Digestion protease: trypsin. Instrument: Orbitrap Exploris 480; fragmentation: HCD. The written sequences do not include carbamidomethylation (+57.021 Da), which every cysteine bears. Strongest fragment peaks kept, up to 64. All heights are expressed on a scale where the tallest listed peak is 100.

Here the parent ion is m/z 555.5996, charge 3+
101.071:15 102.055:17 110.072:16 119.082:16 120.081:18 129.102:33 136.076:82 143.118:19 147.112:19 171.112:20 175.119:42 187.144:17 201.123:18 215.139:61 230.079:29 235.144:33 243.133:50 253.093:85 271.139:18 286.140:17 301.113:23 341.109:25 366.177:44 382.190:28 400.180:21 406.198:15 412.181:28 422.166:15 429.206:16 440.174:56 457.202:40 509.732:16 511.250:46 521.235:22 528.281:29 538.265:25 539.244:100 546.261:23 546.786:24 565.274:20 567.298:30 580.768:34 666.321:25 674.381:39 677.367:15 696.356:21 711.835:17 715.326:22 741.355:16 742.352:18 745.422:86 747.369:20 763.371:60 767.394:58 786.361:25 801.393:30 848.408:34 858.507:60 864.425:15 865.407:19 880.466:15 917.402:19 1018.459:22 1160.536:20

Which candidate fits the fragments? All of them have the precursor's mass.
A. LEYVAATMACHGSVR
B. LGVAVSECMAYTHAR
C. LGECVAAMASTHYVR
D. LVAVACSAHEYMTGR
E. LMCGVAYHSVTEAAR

Select A (LEYVAATMACHGSVR).

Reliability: 0.99
Explained peaks:
* 102.055 = imm E
* 110.072 = imm H
* 136.076 = imm Y
* 175.119 = y1
* 215.139 = a2
* 243.133 = b2
* 406.198 = b3
* 509.732 = y9++
* 538.265 = y5-NH3
* 580.768 = y11++
* 711.835 = y13++
* 715.326 = y6
* 786.361 = y7
* 917.402 = y8
* 1018.459 = y9
* 1160.536 = y11